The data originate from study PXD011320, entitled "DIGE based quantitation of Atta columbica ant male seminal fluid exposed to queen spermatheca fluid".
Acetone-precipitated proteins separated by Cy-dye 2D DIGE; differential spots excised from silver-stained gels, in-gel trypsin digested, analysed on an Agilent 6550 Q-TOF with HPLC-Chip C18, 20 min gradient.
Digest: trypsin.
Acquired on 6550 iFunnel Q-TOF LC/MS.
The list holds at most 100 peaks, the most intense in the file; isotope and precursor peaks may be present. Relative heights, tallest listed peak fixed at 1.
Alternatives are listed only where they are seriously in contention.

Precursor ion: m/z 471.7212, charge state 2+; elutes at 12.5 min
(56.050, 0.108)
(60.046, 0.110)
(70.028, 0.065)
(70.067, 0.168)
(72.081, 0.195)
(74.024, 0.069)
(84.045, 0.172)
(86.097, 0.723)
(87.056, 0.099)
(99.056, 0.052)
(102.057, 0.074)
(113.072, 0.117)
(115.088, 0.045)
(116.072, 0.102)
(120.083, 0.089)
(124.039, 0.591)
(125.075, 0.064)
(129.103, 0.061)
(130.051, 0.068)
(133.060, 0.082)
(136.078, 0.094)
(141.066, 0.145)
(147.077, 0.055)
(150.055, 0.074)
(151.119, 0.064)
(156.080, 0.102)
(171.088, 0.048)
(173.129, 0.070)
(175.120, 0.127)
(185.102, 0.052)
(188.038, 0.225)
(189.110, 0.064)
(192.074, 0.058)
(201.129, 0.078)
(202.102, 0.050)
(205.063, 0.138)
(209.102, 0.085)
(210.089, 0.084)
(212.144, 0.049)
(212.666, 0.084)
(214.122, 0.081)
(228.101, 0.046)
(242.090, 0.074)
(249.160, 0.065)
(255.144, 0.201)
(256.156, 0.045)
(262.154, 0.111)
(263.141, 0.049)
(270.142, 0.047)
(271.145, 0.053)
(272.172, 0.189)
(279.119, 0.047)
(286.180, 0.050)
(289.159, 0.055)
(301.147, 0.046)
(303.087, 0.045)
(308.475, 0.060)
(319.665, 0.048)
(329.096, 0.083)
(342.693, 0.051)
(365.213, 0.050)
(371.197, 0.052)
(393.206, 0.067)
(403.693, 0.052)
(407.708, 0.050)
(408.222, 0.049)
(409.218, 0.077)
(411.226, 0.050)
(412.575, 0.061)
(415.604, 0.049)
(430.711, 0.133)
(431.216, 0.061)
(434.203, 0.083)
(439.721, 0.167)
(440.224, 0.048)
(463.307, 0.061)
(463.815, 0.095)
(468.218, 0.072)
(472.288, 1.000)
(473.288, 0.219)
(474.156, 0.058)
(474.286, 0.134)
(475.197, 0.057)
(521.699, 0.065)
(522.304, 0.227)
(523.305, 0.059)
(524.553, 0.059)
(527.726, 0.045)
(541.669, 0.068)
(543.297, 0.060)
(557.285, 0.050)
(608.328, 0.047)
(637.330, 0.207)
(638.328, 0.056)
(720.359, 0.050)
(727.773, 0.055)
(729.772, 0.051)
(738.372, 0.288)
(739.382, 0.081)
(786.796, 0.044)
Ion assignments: imm L/I (86.10); imm F (120.08); b2-CH4SO (141.07); y1 (175.12); b2 (205.06); y2 (262.15); y3 (409.22); y7-H2O^2+ (434.20); precursor-CH4SO^2+ (439.72); precursor-CH4SO^2+ isotope (440.22); y4 (522.30); y4 isotope (523.31); y5 (637.33); y5 isotope (638.33); y6-H2O (720.36); y6 (738.37); y6 isotope (739.38)
Interpretation: GM(+15.99)TDLFSR
Conf.: 0.99
Precursor mass error: +0.2 ppm
Intensity explained: 25%
Cleavages seen: 6 of 7
Cleavage: one end was not made by the enzyme
Order not fixed by the main ion series: G1-M2